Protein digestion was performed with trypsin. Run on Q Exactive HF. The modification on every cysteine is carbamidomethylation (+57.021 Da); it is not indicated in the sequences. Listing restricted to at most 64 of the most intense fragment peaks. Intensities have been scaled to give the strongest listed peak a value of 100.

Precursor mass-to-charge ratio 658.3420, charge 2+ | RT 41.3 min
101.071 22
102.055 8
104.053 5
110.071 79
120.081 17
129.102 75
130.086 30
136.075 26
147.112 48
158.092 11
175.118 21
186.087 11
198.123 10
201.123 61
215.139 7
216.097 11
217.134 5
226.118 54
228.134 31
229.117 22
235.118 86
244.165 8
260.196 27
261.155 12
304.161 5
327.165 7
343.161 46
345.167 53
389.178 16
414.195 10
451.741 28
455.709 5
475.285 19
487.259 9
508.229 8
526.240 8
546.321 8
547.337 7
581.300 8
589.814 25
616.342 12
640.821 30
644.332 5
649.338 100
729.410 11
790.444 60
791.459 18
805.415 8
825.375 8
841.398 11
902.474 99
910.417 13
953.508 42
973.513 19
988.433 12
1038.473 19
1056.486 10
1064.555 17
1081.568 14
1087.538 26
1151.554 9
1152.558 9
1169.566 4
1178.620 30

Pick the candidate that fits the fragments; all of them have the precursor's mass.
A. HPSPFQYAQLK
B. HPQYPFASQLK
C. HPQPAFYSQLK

B; HPQYPFASQLK.

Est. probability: 99%
Annotation: 147.112 = y1 +K; 260.196 = y2 +L; 475.285 = y4 +SQ; 546.321 = y5 +A; 790.444 = y7 +PF; 953.508 = y8 +Y; 1081.568 = y9 +Q; 1178.620 = y10 +P; 589.814 = y10^2+; 235.118 = b2 +HP; 526.240 = b4 +QY; 841.398 = b7 +PFA; 1056.486 = b9 +SQ; 1169.566 = b10 +L; 129.102 = y1-H2O; 130.086 = y1-NH3; 581.300 = y10-NH3^2+; 345.167 = b3-H2O; 508.229 = b4-H2O; 910.417 = b8-H2O; 455.709 = b8-H2O^2+; 1038.473 = b9-H2O; 1151.554 = b10-H2O; 649.338 = parent-H2O^2+; 198.123 = PQ-CO internal; 216.097 = SQ internal; 226.118 = PQ internal; 101.071 = imm. Q; 110.071 = imm. H; 120.081 = imm. F; 136.075 = imm. Y; 1152.558 = b10-H2O iso1